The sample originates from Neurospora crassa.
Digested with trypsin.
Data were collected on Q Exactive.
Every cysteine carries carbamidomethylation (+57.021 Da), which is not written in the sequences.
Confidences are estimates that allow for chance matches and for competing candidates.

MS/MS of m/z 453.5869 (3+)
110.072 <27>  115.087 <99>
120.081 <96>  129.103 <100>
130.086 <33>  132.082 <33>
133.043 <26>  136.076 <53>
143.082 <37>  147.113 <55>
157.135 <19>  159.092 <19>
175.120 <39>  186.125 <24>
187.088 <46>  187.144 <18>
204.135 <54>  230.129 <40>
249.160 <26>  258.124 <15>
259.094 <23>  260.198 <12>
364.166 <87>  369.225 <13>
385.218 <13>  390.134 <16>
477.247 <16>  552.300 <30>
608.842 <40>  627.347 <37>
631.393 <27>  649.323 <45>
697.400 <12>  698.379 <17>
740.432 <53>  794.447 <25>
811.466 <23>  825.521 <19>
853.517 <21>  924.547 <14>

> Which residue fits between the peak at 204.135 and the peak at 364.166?
For a gap of 160.031, the match is cysteine (C) with carbamidomethylation, with residue mass 160.031.

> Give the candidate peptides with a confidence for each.
AALDRIELICGK
Conf.: firm
Alternative assignments: -

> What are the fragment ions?
115.087: a2; 129.103: y1-H2O; 130.086: y1-NH3; 133.043: imm. C(cam); 143.082: b2; 147.113: y1; 186.125: y2-H2O; 204.135: y2; 364.166: y3; 385.218: b7 2+; 477.247: y4; 552.300: y9 2+; 608.842: y10 2+

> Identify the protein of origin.
UDP-glucose 4-epimerase (NCU04442, Q7RZ32), residues 42 to 53.

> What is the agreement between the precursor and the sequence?
By calculation the m/z is 453.5869, which means an error of +0.1 ppm.

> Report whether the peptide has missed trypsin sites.
1 skipped, after R5.

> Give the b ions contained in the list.
b2 and b7.